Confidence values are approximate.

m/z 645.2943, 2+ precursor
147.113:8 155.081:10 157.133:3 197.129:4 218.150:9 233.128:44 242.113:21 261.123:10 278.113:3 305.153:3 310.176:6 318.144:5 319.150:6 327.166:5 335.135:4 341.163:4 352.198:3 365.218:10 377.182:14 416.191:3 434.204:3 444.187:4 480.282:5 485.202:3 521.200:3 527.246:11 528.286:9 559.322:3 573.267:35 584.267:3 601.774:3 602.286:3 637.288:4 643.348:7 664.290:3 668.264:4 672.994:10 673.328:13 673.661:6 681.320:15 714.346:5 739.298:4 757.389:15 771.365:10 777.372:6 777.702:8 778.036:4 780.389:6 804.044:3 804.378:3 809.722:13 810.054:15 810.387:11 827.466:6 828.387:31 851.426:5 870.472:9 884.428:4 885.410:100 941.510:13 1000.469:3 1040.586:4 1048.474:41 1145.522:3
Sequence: SGPYGGGGQ(deam)YFAK
Posterior probability: 99%
Alternative assignments: n/a
Mass error: +1.3 ppm
Explained intensity: 57%
Bond coverage: 11 of 12
Fragment assignments:
  147.113 y1
  218.150 y2
  365.218 y3
  528.286 y4
  714.346 y6
  771.365 y7
  828.387 y8
  885.410 y9
  1048.474 y10
  1145.522 y11
  573.267 y11^2+
  601.774 y12^2+
  242.113 b3
  444.187 b5-18
  155.081 int. GP
  233.128 int. PY-28
  261.123 int. PY
  278.113 int. YGG
  318.144 int. GPY
  335.135 int. YGGG

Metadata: The sample was sourced from Homo sapiens. Experimental condition: strain: NB4; material: cells; medium: RPMI-1640; method: label-free nanoLC-MS/MS, Q Exactive, Top10 HCD. Fragmentation mode: HCD.